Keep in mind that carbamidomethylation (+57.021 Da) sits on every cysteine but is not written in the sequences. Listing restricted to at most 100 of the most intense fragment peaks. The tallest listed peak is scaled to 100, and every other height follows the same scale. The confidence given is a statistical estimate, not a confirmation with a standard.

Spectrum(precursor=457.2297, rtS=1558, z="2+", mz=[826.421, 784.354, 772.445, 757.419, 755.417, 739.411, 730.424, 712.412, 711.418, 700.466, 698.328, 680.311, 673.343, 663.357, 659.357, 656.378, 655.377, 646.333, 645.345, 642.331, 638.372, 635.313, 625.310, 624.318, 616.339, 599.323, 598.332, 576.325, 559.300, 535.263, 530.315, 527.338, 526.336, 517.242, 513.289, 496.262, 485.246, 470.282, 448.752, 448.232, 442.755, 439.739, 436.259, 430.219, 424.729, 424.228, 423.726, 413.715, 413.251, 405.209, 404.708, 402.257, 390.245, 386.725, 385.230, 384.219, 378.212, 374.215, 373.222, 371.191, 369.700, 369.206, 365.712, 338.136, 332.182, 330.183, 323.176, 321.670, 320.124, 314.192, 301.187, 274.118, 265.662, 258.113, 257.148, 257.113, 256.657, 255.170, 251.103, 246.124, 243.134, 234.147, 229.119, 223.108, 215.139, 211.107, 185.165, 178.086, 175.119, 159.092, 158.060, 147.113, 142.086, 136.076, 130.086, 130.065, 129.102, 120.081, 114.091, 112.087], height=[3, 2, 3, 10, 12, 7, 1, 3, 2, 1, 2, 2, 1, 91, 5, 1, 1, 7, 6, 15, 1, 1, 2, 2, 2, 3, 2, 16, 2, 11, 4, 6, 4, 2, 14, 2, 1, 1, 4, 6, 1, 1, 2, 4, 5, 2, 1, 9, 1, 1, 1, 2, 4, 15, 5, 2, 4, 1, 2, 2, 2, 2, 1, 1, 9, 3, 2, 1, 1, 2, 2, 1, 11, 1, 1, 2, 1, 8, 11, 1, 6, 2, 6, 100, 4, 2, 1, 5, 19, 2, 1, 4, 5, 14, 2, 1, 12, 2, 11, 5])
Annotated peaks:
112.09  imm R-NH3
129.10  y1-H2O
130.09  y1-NH3
136.08  imm Y
147.11  y1
159.09  imm W
223.11  a2
234.15  y2
246.12  internal-SW-CO
251.10  b2
274.12  internal-SW
320.12  b3-H2O
323.18  y5-H2O²⁺
332.18  y5²⁺
338.14  b3
373.22  y3-NH3
390.25  y3
404.71  y6-H2O²⁺
413.72  y6²⁺
430.22  internal-SWR
559.30  y4-NH3
576.33  y4
645.35  y5-H2O
646.33  y5-NH3
663.36  y5
680.31  b5
826.42  y6
Peptide: SYSWRSK 0.99
Mods: none | Elemental formula: C41H60N12O12 | Mass error: -0.6 ppm | Backbone bonds with an ion: 6 of 6 | Measured neutral mass: 912.445 Da | Stretches of unproven order: none

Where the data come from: Precursor fragmentation: HCD. These are synthetic peptides, not a digest.